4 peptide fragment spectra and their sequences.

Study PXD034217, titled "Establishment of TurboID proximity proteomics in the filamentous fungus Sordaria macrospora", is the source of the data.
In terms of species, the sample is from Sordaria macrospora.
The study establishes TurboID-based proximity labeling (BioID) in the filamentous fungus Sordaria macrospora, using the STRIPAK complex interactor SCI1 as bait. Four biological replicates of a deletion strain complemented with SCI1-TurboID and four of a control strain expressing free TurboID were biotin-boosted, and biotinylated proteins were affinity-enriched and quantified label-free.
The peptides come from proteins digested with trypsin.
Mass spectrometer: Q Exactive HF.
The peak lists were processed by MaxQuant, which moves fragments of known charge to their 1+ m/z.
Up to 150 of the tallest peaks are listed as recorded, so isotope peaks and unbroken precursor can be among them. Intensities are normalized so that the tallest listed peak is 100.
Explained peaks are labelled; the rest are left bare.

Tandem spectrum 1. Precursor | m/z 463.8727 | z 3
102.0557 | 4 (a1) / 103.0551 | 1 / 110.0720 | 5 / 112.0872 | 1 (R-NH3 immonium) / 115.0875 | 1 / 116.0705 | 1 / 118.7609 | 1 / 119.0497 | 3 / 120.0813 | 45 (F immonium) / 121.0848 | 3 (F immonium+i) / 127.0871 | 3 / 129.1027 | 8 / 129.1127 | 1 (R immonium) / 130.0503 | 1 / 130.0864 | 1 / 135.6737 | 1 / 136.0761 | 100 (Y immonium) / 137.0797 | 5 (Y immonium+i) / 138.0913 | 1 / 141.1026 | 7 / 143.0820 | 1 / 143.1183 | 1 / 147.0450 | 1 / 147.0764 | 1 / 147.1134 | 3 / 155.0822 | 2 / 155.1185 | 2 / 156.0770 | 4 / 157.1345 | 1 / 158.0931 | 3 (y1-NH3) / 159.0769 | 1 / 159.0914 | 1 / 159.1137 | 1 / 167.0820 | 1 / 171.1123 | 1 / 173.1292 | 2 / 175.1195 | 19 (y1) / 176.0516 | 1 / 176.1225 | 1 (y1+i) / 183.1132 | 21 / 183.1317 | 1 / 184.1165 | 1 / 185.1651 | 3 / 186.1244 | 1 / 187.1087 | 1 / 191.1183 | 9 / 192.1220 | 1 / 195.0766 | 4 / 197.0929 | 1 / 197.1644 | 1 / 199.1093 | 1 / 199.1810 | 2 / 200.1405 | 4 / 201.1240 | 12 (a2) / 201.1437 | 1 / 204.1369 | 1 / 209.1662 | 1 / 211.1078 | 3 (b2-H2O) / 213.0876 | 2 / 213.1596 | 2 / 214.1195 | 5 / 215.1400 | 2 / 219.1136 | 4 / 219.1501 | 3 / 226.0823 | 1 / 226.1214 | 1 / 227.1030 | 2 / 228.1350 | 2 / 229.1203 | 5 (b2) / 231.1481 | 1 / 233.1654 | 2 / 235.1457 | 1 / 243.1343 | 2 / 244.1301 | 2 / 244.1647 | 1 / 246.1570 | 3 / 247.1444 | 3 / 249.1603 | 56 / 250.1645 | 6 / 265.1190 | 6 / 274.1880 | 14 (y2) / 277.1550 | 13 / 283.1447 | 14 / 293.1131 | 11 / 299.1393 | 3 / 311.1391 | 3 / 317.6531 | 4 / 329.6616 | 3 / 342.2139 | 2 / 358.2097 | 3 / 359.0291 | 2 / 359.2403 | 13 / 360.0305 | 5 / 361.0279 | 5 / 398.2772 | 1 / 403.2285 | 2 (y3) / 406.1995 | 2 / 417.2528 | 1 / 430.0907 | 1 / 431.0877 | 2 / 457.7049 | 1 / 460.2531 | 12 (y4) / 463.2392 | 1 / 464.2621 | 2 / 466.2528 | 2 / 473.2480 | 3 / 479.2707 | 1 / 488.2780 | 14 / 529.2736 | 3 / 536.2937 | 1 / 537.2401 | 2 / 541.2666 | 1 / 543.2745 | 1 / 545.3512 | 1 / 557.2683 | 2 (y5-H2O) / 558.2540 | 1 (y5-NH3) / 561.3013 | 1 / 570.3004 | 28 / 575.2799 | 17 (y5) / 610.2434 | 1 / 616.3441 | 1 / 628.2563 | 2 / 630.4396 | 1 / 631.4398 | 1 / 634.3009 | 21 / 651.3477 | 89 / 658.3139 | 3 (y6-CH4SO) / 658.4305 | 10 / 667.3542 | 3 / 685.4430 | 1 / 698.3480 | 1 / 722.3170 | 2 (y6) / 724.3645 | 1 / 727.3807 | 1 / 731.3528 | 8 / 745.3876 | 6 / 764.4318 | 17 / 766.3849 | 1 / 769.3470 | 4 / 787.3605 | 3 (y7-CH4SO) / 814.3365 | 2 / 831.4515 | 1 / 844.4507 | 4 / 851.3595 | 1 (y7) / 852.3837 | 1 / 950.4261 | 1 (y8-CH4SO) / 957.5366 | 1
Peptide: EVFYEM(ox)N(deam)GEVR, probability 0.90
Calculated monoisotopic mass: 1388.5918 Da
Precursor mass error: +3.2 ppm
Measured neutral mass: 1388.596 Da

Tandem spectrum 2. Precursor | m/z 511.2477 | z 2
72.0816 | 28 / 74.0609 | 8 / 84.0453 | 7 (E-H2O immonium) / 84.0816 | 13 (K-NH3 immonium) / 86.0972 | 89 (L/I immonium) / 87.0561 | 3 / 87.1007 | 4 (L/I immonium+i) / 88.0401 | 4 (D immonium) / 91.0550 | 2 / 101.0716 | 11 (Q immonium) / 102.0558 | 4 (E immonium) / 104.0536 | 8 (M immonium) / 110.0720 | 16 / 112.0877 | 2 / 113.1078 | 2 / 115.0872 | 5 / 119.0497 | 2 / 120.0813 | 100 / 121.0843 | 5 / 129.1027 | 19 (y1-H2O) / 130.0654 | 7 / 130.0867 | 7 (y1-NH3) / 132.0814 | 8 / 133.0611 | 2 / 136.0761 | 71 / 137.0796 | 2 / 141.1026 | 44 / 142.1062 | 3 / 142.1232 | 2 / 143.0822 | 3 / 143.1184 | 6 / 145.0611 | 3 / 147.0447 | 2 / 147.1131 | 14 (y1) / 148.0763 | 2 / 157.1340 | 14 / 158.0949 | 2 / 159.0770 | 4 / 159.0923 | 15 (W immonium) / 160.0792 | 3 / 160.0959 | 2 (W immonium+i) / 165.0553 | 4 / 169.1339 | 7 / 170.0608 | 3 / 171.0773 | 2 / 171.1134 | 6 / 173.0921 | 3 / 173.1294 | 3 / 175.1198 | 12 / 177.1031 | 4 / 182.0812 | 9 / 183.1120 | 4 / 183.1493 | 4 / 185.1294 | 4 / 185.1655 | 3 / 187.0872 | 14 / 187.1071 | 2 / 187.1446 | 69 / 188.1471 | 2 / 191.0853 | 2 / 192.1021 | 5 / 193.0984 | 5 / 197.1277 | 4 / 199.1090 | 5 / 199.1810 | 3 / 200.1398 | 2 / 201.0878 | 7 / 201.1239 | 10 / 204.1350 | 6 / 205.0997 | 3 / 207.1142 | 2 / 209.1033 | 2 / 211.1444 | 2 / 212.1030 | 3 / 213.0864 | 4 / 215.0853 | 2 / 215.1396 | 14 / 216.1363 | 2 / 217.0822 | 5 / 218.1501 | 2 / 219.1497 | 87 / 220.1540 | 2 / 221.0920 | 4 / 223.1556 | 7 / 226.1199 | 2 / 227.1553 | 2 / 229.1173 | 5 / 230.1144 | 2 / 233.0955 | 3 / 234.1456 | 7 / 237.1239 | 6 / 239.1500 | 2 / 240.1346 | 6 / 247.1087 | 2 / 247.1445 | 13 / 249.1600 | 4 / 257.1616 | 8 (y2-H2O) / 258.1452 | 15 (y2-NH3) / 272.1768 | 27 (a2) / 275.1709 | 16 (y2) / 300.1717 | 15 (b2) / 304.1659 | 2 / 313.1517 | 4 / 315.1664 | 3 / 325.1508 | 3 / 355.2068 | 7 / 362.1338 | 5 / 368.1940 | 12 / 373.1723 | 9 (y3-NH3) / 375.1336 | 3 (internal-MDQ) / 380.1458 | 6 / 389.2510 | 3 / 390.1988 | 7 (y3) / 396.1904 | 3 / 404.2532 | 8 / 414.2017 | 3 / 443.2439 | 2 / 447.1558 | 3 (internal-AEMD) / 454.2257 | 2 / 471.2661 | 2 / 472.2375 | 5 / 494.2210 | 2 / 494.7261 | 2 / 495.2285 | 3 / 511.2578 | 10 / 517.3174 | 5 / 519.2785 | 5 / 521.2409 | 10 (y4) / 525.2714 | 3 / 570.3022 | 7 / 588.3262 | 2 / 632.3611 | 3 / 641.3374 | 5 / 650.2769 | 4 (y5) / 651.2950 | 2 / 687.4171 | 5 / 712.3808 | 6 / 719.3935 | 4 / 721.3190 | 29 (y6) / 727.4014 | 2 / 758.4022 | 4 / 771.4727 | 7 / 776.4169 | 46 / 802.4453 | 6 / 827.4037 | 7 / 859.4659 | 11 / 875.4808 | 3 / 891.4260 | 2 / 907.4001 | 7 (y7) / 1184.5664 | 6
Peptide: LWAEMDQK selected as M+1, probability 0.99
Calculated monoisotopic mass: 1019.4746 Da
Measured neutral mass: 1020.481 Da (M+1 peak)

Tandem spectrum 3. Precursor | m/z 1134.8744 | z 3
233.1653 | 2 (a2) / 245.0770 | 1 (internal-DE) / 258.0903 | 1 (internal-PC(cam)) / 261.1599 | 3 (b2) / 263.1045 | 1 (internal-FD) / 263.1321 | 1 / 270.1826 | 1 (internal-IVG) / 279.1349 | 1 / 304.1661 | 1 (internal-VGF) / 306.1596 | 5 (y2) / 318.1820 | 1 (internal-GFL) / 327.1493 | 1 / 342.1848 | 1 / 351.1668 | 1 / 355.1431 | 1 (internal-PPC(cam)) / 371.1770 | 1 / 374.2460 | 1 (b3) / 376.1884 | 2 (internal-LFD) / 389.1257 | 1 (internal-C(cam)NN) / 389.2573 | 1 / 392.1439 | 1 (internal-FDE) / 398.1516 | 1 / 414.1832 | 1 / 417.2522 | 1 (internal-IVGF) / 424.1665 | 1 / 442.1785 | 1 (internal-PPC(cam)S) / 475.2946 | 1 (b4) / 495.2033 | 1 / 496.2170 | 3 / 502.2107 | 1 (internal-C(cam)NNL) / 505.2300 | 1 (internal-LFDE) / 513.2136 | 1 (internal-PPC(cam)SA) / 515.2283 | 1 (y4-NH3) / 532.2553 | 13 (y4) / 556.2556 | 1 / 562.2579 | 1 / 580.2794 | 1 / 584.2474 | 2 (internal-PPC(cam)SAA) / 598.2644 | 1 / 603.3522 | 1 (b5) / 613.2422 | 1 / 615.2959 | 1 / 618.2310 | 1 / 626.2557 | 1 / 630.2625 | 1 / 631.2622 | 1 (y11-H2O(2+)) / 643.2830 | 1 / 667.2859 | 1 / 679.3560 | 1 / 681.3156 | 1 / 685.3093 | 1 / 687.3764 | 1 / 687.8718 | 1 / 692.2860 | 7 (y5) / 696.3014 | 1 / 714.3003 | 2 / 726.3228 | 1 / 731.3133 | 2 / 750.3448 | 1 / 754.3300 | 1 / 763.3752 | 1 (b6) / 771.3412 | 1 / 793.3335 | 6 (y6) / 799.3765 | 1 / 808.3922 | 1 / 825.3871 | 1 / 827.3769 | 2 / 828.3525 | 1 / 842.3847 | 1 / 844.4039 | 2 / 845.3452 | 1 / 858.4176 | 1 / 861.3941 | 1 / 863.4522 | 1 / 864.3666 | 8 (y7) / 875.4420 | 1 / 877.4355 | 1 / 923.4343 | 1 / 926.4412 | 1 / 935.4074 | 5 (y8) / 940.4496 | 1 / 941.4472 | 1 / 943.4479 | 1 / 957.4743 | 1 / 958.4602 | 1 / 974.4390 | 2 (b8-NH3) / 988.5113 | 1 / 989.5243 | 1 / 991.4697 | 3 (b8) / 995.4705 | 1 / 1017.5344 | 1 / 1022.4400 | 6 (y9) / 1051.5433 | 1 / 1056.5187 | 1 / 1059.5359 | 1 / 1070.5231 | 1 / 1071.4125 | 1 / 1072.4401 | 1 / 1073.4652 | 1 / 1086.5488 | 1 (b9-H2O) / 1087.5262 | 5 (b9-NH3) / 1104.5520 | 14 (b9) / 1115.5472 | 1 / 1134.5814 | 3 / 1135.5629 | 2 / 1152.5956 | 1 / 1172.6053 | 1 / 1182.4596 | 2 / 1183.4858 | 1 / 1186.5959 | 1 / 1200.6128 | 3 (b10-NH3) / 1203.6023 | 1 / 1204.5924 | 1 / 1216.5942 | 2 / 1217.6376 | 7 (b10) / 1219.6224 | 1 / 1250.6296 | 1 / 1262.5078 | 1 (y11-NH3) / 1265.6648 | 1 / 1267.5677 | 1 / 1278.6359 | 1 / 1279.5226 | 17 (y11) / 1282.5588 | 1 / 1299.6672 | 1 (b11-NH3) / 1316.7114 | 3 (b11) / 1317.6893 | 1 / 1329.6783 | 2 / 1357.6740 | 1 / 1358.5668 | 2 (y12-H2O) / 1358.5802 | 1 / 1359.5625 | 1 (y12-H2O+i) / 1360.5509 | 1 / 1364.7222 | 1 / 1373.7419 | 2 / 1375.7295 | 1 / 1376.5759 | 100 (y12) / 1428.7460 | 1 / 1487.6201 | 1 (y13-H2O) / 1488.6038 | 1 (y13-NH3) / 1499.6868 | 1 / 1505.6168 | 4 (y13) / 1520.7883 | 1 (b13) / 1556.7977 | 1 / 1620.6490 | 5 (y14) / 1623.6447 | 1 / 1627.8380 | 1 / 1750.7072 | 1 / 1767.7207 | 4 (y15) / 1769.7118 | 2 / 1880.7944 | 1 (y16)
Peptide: FLITQC(cam)NNLIVGFLFDEPPC(cam)SAATC(cam)PEMR selected as M+2, probability 0.99
Calculated monoisotopic mass: 3399.5760 Da
Measured neutral mass: 3401.601 Da (M+2 peak)

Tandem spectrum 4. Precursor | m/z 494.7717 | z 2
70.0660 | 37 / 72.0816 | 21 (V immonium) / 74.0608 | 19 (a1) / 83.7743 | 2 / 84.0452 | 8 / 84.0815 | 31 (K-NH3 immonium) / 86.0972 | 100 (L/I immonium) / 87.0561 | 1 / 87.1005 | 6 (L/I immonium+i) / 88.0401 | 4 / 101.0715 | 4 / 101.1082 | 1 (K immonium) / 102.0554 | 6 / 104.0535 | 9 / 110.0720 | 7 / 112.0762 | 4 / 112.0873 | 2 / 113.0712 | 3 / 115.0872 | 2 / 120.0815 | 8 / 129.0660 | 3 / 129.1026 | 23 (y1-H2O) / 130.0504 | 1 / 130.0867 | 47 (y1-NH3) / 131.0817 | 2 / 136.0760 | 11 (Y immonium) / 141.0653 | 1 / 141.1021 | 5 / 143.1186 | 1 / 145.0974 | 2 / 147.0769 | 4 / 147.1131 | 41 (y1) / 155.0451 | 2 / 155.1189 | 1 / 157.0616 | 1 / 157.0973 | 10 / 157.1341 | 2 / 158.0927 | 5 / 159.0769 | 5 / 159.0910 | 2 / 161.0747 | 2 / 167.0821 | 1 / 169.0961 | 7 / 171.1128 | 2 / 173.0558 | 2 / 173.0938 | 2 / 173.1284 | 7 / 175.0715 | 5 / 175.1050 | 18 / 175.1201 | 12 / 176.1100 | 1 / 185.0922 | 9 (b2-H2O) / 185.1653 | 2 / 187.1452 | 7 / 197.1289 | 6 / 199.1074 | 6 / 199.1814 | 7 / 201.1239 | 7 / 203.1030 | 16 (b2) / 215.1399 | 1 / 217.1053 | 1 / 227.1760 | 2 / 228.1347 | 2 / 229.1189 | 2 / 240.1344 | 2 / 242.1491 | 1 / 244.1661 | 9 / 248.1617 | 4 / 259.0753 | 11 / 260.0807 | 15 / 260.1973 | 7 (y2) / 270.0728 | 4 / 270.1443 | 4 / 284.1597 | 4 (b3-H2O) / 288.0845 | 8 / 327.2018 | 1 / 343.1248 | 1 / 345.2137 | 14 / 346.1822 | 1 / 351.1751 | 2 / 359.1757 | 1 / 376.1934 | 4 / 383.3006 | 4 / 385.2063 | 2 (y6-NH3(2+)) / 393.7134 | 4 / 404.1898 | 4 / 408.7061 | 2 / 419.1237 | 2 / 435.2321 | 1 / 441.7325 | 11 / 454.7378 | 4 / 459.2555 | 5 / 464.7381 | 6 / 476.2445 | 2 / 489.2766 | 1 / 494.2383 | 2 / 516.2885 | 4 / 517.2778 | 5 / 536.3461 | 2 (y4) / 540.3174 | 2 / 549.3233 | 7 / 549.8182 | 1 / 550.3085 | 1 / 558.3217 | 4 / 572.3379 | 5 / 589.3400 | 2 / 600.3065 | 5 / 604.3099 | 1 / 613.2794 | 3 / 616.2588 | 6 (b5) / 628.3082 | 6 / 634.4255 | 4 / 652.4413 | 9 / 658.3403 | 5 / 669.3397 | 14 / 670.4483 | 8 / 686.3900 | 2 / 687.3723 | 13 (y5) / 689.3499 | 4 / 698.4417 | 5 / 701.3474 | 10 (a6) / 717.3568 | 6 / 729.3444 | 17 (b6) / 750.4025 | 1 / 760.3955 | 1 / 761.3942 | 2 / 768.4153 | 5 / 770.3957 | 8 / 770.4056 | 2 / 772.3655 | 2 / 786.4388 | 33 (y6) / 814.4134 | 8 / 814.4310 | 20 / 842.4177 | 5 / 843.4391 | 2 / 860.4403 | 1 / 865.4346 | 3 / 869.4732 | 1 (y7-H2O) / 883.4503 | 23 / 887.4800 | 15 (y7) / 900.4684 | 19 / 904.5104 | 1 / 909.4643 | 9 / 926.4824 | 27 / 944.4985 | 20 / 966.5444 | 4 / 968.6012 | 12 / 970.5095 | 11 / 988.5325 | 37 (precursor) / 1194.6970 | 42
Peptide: TTVEYLIK plus a sodium ion in place of a proton (+21.982 Da), site not determined, probability 0.90
Measured neutral mass: 987.529 Da